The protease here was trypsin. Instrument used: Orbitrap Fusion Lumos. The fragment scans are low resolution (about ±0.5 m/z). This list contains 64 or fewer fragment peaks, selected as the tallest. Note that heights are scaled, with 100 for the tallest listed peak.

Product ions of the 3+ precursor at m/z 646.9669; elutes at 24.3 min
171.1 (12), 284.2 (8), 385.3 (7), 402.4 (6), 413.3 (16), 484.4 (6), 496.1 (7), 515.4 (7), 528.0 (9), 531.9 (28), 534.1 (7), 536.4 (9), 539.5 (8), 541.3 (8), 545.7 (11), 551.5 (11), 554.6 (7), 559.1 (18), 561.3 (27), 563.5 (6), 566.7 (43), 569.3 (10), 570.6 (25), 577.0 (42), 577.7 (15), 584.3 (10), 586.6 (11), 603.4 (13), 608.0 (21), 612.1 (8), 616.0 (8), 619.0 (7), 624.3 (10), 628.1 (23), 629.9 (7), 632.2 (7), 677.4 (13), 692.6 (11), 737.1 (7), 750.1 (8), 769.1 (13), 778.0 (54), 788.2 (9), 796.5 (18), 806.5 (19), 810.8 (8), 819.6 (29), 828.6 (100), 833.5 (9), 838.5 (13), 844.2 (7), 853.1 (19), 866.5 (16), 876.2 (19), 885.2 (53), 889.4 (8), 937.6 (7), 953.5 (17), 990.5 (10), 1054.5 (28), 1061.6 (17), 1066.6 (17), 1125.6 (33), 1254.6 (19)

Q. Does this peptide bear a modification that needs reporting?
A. Yes, the peptide carries oxidation on M11.

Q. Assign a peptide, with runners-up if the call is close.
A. AVITGNEEATM(+15.99)ETYHTR
How sure: very strong, 99%

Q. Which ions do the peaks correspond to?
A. y14++ 828.6, y13++ 778.0, y15++ 885.2, y9 1125.6, y14-H2O++ 819.6, y8 1054.5, y10++ 628.1, y10 1254.6, y6 806.5, y7 953.5, y3 413.3, y13-H2O++ 769.1, y5 677.4, b2 171.1, y11++ 692.6, y8++ 528.0, b3 284.2, y10-H2O++ 619.0, b4 385.3, y9++ 563.5

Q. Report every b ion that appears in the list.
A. b2, b3 and b4.

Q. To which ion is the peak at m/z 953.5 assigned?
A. Ion y7 is the peak at m/z 953.5: the last 7 residues (METYHTR), charge 1+.

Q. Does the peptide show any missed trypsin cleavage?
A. Missed sites: 0.

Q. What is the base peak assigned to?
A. m/z: 828.6 | Ion: y14++ | Description: the last 14 residues (TGNEEATMETYHTR), charge 2+